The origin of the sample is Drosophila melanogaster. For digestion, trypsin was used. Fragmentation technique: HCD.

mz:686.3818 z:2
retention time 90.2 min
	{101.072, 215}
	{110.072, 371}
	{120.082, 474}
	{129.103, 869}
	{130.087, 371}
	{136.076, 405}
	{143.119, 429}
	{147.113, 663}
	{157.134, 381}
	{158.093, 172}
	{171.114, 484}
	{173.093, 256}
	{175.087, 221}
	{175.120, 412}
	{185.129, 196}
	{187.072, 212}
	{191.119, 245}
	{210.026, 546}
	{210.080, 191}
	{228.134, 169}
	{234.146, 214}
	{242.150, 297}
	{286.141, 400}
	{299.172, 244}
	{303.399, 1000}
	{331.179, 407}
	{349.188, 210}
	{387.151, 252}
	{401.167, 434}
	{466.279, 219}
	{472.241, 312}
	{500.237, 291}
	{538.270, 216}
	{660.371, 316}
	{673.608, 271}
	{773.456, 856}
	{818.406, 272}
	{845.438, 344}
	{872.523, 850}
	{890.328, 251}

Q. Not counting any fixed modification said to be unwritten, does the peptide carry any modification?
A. No modifications to list.

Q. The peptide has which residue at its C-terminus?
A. Residue: lysine (K).

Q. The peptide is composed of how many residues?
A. Residue count: 13.

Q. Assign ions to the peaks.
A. 147.113 = y(1), 234.146 = y(2), 660.371 = y(6), 773.456 = y(7), 872.523 = y(8), 171.114 = b(2), 286.141 = b(3), 401.167 = b(4), 500.237 = b(5), 129.103 = y(1)-H2O, 130.087 = y(1)-NH3, 143.119 = a(2), 472.241 = a(5), 299.172 = int ANL, 387.151 = int GDDV, 101.072 = imm(Q)

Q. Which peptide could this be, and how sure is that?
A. LGDDVVIQANLSK 99%

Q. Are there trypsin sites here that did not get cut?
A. Missed cleavages: none.

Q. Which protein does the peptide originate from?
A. IP04554p (Q4QPU9), residues 109 to 121; it is shared, with other genes numbering 1.

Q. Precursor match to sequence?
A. Using the theoretical m/z of 686.3775, one obtains an error of +6.2 ppm.

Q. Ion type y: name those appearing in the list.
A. y1, y2, y6, y7 and y8.